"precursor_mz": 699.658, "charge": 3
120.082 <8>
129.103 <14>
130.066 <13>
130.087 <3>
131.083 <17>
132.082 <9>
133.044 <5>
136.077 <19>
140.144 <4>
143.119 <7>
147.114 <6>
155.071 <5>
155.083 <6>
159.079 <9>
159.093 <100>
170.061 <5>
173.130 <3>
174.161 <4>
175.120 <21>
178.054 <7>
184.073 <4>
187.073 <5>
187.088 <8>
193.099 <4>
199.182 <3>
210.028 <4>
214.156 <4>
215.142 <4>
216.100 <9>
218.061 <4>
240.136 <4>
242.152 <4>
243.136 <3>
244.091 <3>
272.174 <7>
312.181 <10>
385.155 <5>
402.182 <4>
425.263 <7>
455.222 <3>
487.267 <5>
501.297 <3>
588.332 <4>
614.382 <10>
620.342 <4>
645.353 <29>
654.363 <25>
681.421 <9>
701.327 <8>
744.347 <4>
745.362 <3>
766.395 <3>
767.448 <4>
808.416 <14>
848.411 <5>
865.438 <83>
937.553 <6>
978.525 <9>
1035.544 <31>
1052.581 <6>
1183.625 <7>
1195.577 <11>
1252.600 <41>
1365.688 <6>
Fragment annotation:
mz,ion
175.12,y1 +R
312.18,y2 +H
425.26,y3 +L
588.33,y4 +Y
645.35,y5 +G
808.42,y6 +Y
865.44,y7 +G
978.53,y8 +I
1035.54,y9 +G
1195.58,y10 +C(cam)
1252.60,y11 +G
1365.69,y12 +L
848.41,y16++
159.08,b2 +SA
402.18,b4 +WG
131.08,a2
187.07,GE internal
218.06,GC(cam) internal
133.04,Imm-C(cam)
136.08,Imm-Y
159.09,Imm-W
Candidate peptides: {"SAWGGEGSLGC(cam)GIGYGYLHR": "98%"}
Elemental formula: C92H133N27O28S
Backbone bonds with an ion: 14 of 19
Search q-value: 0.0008
Taxon: Homo sapiens
Neutral mass: 2095.952 Da
Termini: one end was not made by the enzyme

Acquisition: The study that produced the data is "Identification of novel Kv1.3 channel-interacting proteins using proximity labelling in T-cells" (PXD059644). The sample derives from Homo sapiens. Sample details: strain: Jurkat clone E6-1; material: cells; medium: RPMI-1640 with 10% FBS. Enzyme used for proteolysis: trypsin. Analysis was carried out on Q Exactive. Charge deconvolution was applied to those fragments whose charge was readable.